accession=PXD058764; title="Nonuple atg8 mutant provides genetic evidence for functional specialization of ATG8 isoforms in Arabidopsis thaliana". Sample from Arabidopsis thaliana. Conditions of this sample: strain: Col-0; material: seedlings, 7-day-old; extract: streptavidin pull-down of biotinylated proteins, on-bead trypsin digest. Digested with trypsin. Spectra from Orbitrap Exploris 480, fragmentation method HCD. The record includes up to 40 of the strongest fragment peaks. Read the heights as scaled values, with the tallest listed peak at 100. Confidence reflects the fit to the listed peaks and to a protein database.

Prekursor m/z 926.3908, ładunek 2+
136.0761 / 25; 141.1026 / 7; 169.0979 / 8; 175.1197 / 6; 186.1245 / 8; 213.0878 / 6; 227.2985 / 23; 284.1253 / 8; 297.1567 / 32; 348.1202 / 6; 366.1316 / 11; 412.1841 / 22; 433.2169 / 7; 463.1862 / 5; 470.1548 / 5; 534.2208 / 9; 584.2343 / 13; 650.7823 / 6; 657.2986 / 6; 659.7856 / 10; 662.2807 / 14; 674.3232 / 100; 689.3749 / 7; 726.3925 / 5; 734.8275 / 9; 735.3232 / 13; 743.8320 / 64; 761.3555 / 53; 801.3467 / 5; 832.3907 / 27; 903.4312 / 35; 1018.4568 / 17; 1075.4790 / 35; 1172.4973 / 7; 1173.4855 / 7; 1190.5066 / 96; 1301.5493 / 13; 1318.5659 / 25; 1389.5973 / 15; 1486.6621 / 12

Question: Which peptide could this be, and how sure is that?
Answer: YSDPAQN[Deamidated]GDAASPGSGSNR [very high, 99%]

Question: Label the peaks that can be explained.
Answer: [(136.0761, "immonium Y"), (141.1026, "internal-PA-28"), (169.0979, "internal-PA"), (175.1197, "y1"), (213.0878, "internal-DP"), (284.1253, "internal-DPA"), (297.1567, "internal-PAQ"), (348.1202, "b3-18"), (366.1316, "b3"), (412.1841, "internal-DPAQ"), (433.2169, "y4"), (463.1862, "b4"), (534.2208, "b5"), (584.2343, "internal-PAQN[Deamidated]GD"), (650.7823, "y14-18^2"), (657.2986, "y7-17"), (659.7856, "y14^2"), (662.2807, "b6"), (674.3232, "y7"), (734.8275, "y16-18^2"), (735.3232, "y16-17^2"), (743.8320, "y16^2"), (761.3555, "y8"), (801.3467, "y17^2"), (832.3907, "y9"), (903.4312, "y10"), (1018.4568, "y11"), (1075.4790, "y12"), (1172.4973, "y13-18"), (1173.4855, "y13-17"), (1190.5066, "y13"), (1301.5493, "y14-17"), (1318.5659, "y14"), (1389.5973, "y15"), (1486.6621, "y16")]